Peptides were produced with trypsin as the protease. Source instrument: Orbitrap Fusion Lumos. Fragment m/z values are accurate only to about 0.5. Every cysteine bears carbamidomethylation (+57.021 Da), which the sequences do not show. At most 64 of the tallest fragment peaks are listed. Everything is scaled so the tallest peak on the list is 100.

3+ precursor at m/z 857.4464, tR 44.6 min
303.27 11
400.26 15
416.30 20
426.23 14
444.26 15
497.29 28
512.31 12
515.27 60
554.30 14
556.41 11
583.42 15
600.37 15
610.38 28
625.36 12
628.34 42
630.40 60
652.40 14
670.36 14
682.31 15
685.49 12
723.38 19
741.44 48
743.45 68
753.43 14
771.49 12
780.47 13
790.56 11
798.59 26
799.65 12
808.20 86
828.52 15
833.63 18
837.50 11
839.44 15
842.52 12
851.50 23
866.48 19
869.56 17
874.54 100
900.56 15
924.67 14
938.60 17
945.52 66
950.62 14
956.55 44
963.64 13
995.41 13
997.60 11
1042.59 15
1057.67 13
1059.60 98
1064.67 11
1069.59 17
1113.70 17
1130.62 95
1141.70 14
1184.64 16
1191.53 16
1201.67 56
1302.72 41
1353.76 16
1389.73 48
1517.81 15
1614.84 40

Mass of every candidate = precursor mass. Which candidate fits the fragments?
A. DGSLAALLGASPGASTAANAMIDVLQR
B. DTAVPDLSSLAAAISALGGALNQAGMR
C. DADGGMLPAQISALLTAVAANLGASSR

DGSLAALLGASPGASTAANAMIDVLQR, candidate A.

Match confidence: high
Peak labels:
303.27  y2
416.30  y3
426.23  b5-H2O
444.26  b5
497.29  b6-H2O or y4-H2O
515.27  b6 or y4
600.37  a7
610.38  b7-H2O
628.34  b7
630.40  y5
685.49  b16(2+)
723.38  b8-H2O
741.44  b8
743.45  y6
780.47  b9-H2O
798.59  b9
799.65  b9 isotope
808.20  y16(2+)
842.52  y17-H2O(2+)
869.56  b10
874.54  y7
938.60  b11-H2O
945.52  y8
956.55  b11
1042.59  y9-NH3
1059.60  y9
1113.70  y10-NH3
1130.62  y10
1184.64  y11-NH3
1201.67  y11
1302.72  y12
1389.73  y13
1517.81  y15
1614.84  y16